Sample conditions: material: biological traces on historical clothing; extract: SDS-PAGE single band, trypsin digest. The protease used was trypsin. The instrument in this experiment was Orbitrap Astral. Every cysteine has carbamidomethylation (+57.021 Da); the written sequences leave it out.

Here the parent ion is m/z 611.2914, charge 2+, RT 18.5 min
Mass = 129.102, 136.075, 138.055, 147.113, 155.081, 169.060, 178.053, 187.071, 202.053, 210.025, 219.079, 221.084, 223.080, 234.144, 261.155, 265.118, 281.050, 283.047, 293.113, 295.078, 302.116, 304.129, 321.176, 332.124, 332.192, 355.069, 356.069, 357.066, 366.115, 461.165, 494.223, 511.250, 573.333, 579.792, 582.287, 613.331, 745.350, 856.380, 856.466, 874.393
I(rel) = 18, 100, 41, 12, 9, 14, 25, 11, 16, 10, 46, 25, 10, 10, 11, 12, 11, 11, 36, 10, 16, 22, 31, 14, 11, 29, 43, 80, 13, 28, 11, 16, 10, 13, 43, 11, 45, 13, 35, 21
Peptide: AM[Oxidation]M[Oxidation]PWIQANK 90%
Elemental formula: C53H84N14O15S2
Theoretical neutral mass: 1220.5682 Da
Precursor mass error: +0.0 ppm
Cleavages seen: 6 of 9
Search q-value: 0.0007
Residues whose order the peaks leave open: A1-M2, P4-W5, I6-Q7
Peak labels: 147.113 y1 +K, 261.155 y2 +N, 332.192 y3 +A, 573.333 y5 +IQ, 856.466 y7 +PW, 219.079 b2 +AM[Oxidation], 366.115 b3 +M[Oxidation], 129.102 y1-H2O, 155.081 b2-CH4SO, 302.116 b3-CH4SO